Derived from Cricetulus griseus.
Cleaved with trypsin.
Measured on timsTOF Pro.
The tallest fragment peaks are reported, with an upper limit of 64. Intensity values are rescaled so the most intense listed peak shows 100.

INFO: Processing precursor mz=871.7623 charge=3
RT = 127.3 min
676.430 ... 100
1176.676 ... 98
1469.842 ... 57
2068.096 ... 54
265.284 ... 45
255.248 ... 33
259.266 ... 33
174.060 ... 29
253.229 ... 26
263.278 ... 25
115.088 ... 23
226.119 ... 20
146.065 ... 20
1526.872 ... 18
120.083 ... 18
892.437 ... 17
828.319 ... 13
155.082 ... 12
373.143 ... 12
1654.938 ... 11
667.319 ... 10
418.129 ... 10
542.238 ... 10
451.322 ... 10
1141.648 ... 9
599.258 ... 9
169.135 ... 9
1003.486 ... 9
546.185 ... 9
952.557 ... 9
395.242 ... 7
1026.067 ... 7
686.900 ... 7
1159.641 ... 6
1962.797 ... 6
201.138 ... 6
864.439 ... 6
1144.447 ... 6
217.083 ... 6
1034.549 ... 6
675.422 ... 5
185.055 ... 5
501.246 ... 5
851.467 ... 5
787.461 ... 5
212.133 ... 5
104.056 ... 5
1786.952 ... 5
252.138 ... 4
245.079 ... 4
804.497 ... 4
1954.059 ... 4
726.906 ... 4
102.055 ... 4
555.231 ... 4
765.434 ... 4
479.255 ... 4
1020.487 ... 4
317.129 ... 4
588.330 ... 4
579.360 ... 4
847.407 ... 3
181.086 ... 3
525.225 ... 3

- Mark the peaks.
  676.430 is y3+, 1176.676 is y7+, 1469.842 is y10+, 2068.096 is y16+, 174.060 is b1+, 226.119 is int QP, 146.065 is a1+, 1526.872 is y11+, 120.083 is immonium F, 828.319 is b7+, 155.082 is int GP, 1654.938 is y12+, 418.129 is b3+, 542.238 is int PQGMQ, 451.322 is y1+, 599.258 is int PQGMQG, 546.185 is b4+, 686.900 is y9++, 1159.641 is y7-NH3+, 1144.447 is b10+, 217.083 is int DE-CO, 1034.549 is y16++, 501.246 is int PQFQ, 787.461 is y4-NH3+, 245.079 is int DE, 804.497 is y4+, 726.906 is y10-NH3++, 102.055 is immonium E, 317.129 is int QGM

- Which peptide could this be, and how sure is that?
  [Acetyl]-MDEQPQGMQGPPVPQFQPQK[TMTpro]
Conf.: 99%